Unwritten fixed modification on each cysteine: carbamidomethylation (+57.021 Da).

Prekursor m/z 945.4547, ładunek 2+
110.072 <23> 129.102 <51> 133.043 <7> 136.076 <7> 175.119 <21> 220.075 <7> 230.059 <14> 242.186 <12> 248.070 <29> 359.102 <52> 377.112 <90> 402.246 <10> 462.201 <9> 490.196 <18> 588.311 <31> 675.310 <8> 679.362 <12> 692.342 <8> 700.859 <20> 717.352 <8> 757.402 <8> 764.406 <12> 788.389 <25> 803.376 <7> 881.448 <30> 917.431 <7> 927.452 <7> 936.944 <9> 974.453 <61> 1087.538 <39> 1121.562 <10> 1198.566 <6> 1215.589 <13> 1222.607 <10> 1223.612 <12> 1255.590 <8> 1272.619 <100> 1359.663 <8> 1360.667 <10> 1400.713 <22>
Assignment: CSELKGQLGEAEGENLR
Reliability: 99%
Elemental formula: C76H128N24O30S
Calculated monoisotopic mass: 1888.8949 Da
Error: -0.0 ppm
Explained intensity: 77%
Bond coverage: 13 of 16
Precursor neutral mass: 1888.895 Da
Explained peaks:
a1 133.043
y1 175.119
a2 220.075
b2-18 230.059
int(LK) 242.186
b2 248.070
b3-18 359.102
b3 377.112
y3 402.246
a4 462.201
b4 490.196
y5 588.311
b6 675.310
y13-17^2 692.342
y13^2 700.859
y6 717.352
y14^2 757.402
y7 788.389
b7 803.376
y8 917.431
p-17^2 936.944
y9 974.453
y10 1087.538
y11-17 1198.566
y11 1215.589
y12-17 1255.590
y12 1272.619
y13 1400.713

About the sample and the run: The specimen is from Homo sapiens. The study identifies the protein content of purified human centrosomes. Two independently prepared centrosome fractions were analysed by nanoLC-MS/MS and their protein contents compared. Centrosomes purified from human material in two independent preparations; proteins analysed by nanoLC-MS/MS on a Q Exactive. Sample conditions: material: purified centrosomes; extract: centrosome fraction; method: nanoLC-MS/MS, Q Exactive. Enzymatic digestion was performed using trypsin. Fragmentation type: HCD.